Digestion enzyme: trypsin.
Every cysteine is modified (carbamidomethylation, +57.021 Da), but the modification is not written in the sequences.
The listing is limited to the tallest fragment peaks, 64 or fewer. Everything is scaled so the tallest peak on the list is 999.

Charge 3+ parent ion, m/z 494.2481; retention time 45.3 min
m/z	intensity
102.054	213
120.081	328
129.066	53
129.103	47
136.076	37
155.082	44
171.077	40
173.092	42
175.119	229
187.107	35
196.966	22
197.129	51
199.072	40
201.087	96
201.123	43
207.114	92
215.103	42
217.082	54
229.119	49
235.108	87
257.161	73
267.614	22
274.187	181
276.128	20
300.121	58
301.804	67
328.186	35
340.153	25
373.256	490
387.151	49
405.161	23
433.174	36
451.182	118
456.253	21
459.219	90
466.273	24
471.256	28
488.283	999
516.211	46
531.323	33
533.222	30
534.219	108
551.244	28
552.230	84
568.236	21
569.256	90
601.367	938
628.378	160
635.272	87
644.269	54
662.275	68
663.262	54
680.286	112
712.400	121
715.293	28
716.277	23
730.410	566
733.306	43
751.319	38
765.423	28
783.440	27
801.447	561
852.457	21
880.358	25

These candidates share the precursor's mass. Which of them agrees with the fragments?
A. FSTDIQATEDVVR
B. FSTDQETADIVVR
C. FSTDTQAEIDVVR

C, FSTDTQAEIDVVR.

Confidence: 0.99
Fragment matches: 102.054 imm(E), 120.081 imm(F), 173.092 int AE-CO, 175.119 y1, 187.107 int DV-CO, 199.072 int TD-H2O, 201.087 int AE, 201.123 int ID-CO, 207.114 a2, 215.103 int DV, 217.082 int TD, 229.119 int ID, 235.108 b2, 257.161 y2-NH3, 274.187 y2, 328.186 int IDV, 373.256 y3, 405.161 int STDT, 433.174 b4-H2O, 451.182 b4, 456.253 y8-H2O++, 471.256 y4-NH3, 488.283 y4, 534.219 b5-H2O, 552.230 b5, 601.367 y5, 662.275 b6-H2O, 663.262 b6-NH3, 680.286 b6, 712.400 y6-H2O, 730.410 y6, 751.319 b7, 783.440 y7-H2O, 801.447 y7